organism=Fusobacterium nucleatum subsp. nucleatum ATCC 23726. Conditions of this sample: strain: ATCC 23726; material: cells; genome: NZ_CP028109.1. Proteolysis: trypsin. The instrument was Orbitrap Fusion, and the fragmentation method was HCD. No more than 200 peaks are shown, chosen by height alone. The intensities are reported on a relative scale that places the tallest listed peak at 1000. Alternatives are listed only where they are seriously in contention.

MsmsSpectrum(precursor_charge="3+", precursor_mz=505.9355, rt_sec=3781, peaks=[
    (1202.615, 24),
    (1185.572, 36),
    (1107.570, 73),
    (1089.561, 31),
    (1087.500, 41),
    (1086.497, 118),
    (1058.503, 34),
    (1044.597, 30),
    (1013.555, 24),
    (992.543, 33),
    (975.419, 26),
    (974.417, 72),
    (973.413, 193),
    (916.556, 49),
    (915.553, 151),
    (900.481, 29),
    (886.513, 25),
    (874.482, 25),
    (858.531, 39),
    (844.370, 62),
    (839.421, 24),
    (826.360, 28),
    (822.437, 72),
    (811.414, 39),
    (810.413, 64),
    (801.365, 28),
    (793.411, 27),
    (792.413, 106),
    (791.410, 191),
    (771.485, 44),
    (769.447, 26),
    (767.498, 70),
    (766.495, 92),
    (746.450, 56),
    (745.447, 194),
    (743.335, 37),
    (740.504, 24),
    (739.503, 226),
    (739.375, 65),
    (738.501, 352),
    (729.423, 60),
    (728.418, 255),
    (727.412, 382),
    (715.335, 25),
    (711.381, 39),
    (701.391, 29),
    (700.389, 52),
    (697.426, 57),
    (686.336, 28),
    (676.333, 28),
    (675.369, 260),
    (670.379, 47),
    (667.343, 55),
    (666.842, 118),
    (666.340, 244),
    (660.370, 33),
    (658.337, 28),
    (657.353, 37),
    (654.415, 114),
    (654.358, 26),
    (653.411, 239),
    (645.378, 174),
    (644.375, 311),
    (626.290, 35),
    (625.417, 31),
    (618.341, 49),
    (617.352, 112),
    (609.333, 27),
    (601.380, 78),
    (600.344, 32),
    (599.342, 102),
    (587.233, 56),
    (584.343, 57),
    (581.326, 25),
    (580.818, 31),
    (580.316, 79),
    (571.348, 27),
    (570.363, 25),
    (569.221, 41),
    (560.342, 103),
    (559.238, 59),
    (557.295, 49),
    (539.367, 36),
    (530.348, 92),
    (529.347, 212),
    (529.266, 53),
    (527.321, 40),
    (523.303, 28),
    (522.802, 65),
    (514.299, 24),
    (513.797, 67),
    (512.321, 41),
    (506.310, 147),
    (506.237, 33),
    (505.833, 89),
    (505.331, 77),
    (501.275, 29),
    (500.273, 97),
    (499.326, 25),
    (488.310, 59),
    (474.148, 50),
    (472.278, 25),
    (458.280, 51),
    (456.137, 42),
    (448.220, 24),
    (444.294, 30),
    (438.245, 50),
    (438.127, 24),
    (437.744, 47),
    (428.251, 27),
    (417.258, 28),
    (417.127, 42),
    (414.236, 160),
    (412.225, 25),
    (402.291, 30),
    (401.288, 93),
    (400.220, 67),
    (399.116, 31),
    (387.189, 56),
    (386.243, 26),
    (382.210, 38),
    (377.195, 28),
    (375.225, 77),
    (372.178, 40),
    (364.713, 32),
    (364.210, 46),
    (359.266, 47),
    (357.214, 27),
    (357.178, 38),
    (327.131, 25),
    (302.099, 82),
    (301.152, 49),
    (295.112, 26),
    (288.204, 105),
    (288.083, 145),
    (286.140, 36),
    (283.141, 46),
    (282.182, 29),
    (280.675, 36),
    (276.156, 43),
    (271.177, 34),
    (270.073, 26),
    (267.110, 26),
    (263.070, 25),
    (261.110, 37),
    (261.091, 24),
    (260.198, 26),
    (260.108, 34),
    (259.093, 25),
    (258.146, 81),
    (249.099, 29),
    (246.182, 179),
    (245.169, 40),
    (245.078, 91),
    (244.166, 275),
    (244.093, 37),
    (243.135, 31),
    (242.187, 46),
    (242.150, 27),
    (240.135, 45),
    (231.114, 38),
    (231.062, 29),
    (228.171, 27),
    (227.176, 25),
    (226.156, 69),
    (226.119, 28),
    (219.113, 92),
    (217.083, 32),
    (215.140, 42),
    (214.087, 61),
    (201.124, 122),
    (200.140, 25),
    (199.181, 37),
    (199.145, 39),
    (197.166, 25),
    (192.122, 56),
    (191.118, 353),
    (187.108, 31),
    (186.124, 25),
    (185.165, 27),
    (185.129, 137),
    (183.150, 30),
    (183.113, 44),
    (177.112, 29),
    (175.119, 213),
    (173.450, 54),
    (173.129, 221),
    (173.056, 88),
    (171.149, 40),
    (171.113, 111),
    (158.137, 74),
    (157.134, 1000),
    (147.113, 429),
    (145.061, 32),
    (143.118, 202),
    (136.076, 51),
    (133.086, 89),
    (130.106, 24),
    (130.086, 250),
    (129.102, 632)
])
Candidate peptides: {"AIGDDEGIKEEIVK": "99%"}
Mods: none; Formula: C65H110N16O25; Calculated mass: 1514.7828 Da; Bond coverage: 12 of 13; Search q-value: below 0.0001; Observed mass: 1514.785 Da; Order not fixed by the main ion series: A1-I2
Labelled peaks: 157.134 (a2), 129.102 (y1-H2O), 147.113 (y1), 130.086 (y1-NH3), 666.340 (y12^2+), 745.447 (y6), 246.182 (y2), 915.553 (y8), 288.083 (int. GDD), 185.129 (b2), 666.842 (y12^2+ isotope), 617.352 (y5), 599.342 (y5-H2O), 500.273 (int. IKEE), 302.099 (int. DEG), 580.316 (y10^2+), 158.137 (a2 isotope), 513.797 (y9-H2O^2+), 522.802 (y9^2+), 488.310 (y4), 746.450 (y6 isotope), 387.189 (int. KEE), 667.343 (y12^2+ 2nd isotope), 458.280 (y8^2+), 916.556 (y8 isotope), 359.266 (y3), 417.127 (int. GDDE), 372.178 (int. EEI), 858.531 (y7), 357.178 (b4), 286.140 (int. IGD), 600.344 (y5-H2O isotope), 580.818 (y10^2+ isotope), 1044.597 (y9), 501.275 (int. IKEE isotope), 523.303 (y9^2+ isotope), 242.150 (b3), 228.171 (y2-H2O), 428.251 (int. EGIK), 514.299 (y9-H2O^2+ isotope), 130.106 (y1-H2O isotope)